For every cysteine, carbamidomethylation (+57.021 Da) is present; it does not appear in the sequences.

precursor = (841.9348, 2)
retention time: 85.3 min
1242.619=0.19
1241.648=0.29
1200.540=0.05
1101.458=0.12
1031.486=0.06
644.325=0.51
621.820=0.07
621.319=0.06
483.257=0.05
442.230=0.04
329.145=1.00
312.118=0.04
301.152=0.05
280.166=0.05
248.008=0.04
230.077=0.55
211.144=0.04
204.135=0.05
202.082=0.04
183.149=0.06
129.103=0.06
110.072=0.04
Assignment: NDVLPLSNSVPEDVGK
Confidence: highly likely, 90%
Modified residues: none
Molecular formula: C72H119N19O27
Calculated monoisotopic mass: 1681.8523 Da
Mass error: +1.6 ppm
Bonds covered: 6 of 15
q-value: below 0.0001
From protein: Small glutamine-rich tetratricopeptide repeat-containing protein beta (SGTB, Q96EQ0)
Residues: 69-84
Species: Homo sapiens
Neutral mass: 1681.855 Da
Ion assignments:
y1-H2O: 129.103
LP-CO internal: 183.149
a2: 202.082
y2: 204.135
LP internal: 211.144
b2: 230.077
a3: 301.152
b3-NH3: 312.118
b3: 329.145
b4: 442.230
y12 2+: 621.319
y12 2+ isotope: 621.820
y6: 644.325
y10: 1031.486
y12: 1241.648

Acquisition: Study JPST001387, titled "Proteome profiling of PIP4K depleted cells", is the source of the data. The sample was sourced from Homo sapiens. Sample conditions: strain: U2OS; material: cells. Proteins were digested with trypsin. What were the spectra measured on? Q Exactive.